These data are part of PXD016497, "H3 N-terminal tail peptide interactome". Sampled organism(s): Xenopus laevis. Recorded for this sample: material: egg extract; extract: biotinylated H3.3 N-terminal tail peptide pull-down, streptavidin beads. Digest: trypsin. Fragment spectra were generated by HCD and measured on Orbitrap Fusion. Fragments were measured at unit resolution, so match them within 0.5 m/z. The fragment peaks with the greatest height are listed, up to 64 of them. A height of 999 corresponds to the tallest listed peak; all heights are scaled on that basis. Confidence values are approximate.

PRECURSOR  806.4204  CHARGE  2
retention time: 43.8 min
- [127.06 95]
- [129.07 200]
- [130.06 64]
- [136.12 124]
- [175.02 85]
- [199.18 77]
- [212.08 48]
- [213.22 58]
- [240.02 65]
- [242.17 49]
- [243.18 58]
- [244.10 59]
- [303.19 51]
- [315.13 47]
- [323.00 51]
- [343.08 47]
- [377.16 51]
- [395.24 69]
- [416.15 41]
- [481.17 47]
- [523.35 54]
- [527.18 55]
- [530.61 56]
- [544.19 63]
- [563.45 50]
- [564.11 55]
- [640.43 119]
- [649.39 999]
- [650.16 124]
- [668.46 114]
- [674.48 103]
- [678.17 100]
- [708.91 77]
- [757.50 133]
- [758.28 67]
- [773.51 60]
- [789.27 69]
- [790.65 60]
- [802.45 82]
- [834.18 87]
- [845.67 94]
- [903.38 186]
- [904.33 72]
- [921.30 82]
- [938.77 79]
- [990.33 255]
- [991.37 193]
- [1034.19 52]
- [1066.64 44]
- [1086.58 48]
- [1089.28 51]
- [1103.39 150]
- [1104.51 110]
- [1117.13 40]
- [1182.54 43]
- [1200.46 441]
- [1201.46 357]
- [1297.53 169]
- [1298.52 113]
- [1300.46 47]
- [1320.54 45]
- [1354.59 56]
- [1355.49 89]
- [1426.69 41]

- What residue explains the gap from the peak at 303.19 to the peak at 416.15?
  The peaks are 112.96 apart, matching leucine or isoleucine (L/I) with residue mass 113.08.

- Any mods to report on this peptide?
  Modifications to report: none.

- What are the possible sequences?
  VSAGPPLSTEEQLQR (99%)

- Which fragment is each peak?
    649.39 y11++
  1200.46 y10+
  1201.46 y10+ 13C
  990.33 y8+
  991.37 y8+ 13C
  903.38 y7+
  1297.53 y11+
  1103.39 y9+
  640.43 y11-H2O++
  1298.52 y11+ 13C
  1104.51 y9+ 13C
  678.17 y12++
  175.02 y1+
  802.45 y6+
  921.30 b10-H2O+
  904.33 y7+ 13C
  240.02 b3-H2O+
  544.19 y4+
  1354.59 y12+
  527.18 y4-NH3+
  303.19 y2+
  481.17 a6+
  315.13 b4+
  1182.54 y10-H2O+
  416.15 y3+

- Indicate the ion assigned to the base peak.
  At m/z 649.39: y11++, corresponding to the last 11 residues (PPLSTEEQLQR), charge 2+.